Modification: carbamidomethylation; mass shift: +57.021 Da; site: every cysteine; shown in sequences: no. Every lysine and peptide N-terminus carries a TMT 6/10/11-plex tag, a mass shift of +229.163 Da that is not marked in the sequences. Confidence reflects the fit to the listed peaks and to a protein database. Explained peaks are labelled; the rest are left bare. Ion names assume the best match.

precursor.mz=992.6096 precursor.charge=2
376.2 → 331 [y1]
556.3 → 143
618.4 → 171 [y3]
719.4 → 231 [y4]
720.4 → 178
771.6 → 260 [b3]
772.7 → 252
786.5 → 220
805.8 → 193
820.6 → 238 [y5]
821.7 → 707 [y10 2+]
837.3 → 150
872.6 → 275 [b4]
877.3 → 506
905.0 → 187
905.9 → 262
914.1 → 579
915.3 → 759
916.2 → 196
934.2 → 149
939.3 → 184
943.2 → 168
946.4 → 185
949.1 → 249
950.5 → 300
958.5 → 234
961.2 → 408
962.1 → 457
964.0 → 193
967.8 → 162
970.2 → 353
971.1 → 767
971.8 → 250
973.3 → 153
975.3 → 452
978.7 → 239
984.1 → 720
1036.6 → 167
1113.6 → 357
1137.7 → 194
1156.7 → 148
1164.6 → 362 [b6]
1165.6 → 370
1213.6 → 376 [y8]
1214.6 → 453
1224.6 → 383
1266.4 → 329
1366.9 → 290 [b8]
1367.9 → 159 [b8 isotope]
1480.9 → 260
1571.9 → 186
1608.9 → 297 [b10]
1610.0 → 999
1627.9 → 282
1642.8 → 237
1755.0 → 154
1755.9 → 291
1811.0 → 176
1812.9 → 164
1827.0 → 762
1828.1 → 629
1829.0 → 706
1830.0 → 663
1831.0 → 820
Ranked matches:
1) LAKTYETTLEK, 99%
Monoisotopic mass: 1983.1861 Da | Precursor mass error: +9.4 ppm | Matched intensity: 17% | Cleavages seen: 7 of 10 | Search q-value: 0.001 | Organism: Homo sapiens | Observed mass: 1983.205 Da | Residues the ladder does not order: A2-K3, Y5-E6, L9-E10

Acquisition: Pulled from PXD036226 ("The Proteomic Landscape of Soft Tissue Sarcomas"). The sample material stems from Homo sapiens. Sample conditions: material: formalin-fixed paraffin-embedded tumour tissue; clinical group: soft tissue sarcoma; mixed: 10 sarcoma patient samples plus pooled reference; fraction: high-pH fraction 05. Proteins were proteolysed with trypsin. Acquired on Orbitrap Fusion Lumos with CID. The fragment scans are low resolution (about ±0.5 m/z).